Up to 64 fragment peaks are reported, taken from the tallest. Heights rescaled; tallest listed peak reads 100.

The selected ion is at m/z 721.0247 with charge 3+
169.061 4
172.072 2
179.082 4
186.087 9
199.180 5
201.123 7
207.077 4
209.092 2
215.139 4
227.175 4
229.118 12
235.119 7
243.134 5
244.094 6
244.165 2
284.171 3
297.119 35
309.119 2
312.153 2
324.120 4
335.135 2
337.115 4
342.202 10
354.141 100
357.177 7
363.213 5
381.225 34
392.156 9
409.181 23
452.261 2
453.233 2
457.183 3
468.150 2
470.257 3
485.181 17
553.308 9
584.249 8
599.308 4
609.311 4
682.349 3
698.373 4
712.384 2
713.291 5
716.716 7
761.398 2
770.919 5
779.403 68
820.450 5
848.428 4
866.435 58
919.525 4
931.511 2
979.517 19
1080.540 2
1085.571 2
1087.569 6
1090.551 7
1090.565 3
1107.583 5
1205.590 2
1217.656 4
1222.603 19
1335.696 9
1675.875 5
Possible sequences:
1. [Gln->pyro-Glu]-QGQGMVELLDQLSPETAPHK - 0.99
Monoisotopic mass: 2160.0521 Da | Mass error: +0.1 ppm | Matched intensity: 81% | Bonds covered: 17 of 19 | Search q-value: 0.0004 | Neutral mass: 2160.052 Da
Ion assignments:
b4 354.14
y7 779.40
y8 866.44
b3 297.12
y3 381.23
y9 979.52
y11 1222.60
b5 485.18
int(VE) 229.12
int(VEL) 342.20
y5 553.31
int(GQ) 186.09
y12 1335.70
b6 584.25
int(PH) 235.12
y10-NH3 1090.55
int(LS) 201.12
int(LDQ) 357.18
int(DQ) 244.09
int(EL) 243.13
y10 1107.58
int(LL-CO) 199.18
y3-H2O 363.21
b7 713.29
y8-H2O 848.43
int(LL) 227.18
b4-NH3 337.12
int(EL-CO) 215.14
b2 169.06
y2 284.17
y6 682.35
int(LLDQ) 470.26
a5 457.18
y11-NH3 1205.59
y4 452.26
b5-NH3 468.15
y7-H2O 761.40

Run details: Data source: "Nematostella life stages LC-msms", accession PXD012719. The sample derives from Nematostella vectensis. Proteolysis was carried out with trypsin. Mass spectrometer: Q Exactive. Processing: isotope clusters collapsed and converted to charge 1; other peaks left as measured.